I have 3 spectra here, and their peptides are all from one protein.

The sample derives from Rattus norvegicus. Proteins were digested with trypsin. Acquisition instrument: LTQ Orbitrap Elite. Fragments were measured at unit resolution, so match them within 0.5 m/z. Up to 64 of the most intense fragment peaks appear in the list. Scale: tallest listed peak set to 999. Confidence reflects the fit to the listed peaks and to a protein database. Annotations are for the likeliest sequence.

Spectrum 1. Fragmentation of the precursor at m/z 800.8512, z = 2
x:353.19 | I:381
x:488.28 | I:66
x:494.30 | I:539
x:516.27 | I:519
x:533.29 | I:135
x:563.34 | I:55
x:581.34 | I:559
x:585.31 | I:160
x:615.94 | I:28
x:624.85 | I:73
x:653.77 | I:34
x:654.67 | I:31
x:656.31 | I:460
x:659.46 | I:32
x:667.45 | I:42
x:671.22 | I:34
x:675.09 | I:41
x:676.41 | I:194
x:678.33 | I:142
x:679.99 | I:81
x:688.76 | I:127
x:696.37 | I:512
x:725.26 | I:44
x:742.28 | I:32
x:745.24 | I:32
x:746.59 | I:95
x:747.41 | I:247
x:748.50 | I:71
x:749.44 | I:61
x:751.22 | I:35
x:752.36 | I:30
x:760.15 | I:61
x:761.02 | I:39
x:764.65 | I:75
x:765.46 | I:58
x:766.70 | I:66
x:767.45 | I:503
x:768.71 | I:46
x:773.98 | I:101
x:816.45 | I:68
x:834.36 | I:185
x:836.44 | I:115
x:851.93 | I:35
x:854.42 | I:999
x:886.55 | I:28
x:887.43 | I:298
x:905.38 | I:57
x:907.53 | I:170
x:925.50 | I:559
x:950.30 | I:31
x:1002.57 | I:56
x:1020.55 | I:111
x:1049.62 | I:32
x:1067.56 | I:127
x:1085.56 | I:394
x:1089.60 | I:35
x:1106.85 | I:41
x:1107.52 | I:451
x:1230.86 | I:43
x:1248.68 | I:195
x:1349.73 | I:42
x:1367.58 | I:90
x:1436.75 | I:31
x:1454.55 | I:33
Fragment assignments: 494.30 (y4) | 581.34 (y5) | 696.37 (y6) | 767.45 (y7) | 854.42 (y8) | 925.50 (y9) | 1085.56 (y10) | 1248.68 (y11) | 624.85 (y11++) | 688.76 (y12++) | 353.19 (b3) | 516.27 (b4) | 676.41 (b5) | 747.41 (b6) | 834.36 (b7) | 905.38 (b8) | 1020.55 (b9) | 1107.52 (b10) | 1367.58 (b12) | 1454.55 (b13) | 563.34 (y5-H2O) | 678.33 (y6-H2O) | 836.44 (y8-H2O) | 907.53 (y9-H2O) | 1067.56 (y10-H2O) | 679.99 (y12-H2O++) | 659.46 (b5-NH3) | 816.45 (b7-H2O) | 887.43 (b8-H2O) | 1002.57 (b9-H2O) | 1089.60 (b10-H2O) | 1349.73 (b12-H2O) | 1436.75 (b13-H2O) | 488.28 (a4) | 748.50 (b6 13C)
Rank 1: [-17.0265]-QLQYC[+57.0215]ASADSPYSK, firm

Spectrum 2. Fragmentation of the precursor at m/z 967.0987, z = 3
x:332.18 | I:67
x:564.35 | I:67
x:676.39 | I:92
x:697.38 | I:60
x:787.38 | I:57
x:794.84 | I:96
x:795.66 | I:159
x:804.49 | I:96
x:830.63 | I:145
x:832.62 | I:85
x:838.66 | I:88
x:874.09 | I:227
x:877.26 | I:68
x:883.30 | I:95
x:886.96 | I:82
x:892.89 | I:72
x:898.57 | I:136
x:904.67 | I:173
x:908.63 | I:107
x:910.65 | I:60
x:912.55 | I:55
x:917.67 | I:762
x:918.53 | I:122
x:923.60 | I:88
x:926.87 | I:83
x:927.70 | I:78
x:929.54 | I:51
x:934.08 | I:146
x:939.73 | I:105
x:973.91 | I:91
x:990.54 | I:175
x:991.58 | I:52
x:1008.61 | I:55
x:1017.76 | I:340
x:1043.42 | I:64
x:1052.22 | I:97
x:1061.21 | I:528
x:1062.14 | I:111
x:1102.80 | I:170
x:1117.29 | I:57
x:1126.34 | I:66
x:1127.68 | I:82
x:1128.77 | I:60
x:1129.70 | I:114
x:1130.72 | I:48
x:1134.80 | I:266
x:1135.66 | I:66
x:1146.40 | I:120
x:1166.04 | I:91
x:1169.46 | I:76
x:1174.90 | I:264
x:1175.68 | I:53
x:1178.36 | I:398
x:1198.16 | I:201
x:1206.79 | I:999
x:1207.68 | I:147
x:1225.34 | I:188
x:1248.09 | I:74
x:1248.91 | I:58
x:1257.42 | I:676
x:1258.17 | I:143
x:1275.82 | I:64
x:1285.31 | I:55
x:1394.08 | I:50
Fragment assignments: 332.18 (y3) | 676.39 (y6) | 990.54 (y8) | 1127.68 (y9) | 564.35 (y9++) | 794.84 (y13++) | 830.63 (y14++) | 874.09 (y15++) | 917.67 (y16++) | 973.91 (y17++) | 1017.76 (y18++) | 1061.21 (y19++) | 1134.80 (y20++) | 1178.36 (y21++) | 1206.79 (y22++) | 1257.42 (y23++) | 838.66 (y23+++) | 910.65 (y25+++) | 929.54 (y26+++) | 886.96 (b18++) | 787.38 (y7-NH3) | 908.63 (y16-H2O++) | 1008.61 (y18-H2O++) | 1052.22 (y19-H2O++) | 1248.09 (y23-H2O++) | 804.49 (y7 or b17-H2O++) | 991.58 (y8 13C) | 1128.77 (y9 13C)
Rank 1: LGSETGSM[+15.9949]SSISSAGEQFHWQTQDGQK, firm

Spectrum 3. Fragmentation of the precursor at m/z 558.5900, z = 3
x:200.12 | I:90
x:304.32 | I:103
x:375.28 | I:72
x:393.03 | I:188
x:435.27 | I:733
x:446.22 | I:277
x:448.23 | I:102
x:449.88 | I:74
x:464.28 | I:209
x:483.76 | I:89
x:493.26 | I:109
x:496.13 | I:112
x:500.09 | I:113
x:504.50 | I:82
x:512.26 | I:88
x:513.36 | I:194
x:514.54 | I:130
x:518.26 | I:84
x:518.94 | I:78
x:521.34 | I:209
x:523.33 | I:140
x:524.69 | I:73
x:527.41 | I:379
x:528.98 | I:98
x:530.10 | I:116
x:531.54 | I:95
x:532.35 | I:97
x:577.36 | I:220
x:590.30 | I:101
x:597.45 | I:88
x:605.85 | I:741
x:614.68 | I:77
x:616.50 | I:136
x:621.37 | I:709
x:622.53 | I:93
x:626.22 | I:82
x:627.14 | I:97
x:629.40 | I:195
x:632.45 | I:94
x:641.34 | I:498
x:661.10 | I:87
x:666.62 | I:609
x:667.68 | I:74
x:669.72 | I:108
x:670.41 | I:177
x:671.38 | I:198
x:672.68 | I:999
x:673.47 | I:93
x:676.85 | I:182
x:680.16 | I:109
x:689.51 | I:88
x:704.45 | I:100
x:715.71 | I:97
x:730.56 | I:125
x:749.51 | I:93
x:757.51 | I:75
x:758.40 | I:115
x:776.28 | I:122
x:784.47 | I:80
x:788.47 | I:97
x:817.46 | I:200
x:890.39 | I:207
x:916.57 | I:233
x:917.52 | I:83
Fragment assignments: 435.27 (y3) | 621.37 (y5) | 784.47 (y6) | 449.88 (y7++) | 528.98 (y9++) | 577.36 (y10++) | 605.85 (y11++) | 641.34 (y12++) | 676.85 (y13++) | 464.28 (b5) | 521.34 (b6) | 890.39 (b10) | 527.41 (b11++) | 375.28 (b4-H2O) | 671.38 (b8-H2O) | 590.30 (a7) | 493.26 (y8++ or a6) | 758.40 (y14++ or b9-H2O) | 622.53 (y5 13C)
Rank 1: ASYAAGPASNYADPYR, firm

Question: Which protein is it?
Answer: Catenin delta 2 (Ctnnd2, F1M787).

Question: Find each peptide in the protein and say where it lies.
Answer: LGSETGSMSSISSAGEQFHWQTQDGQK (85-111), ASYAAGPASNYADPYR (486-501), QLQYCASADSPYSK (502-515).

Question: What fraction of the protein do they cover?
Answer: 5% of the sequence (57 out of 1247 residues).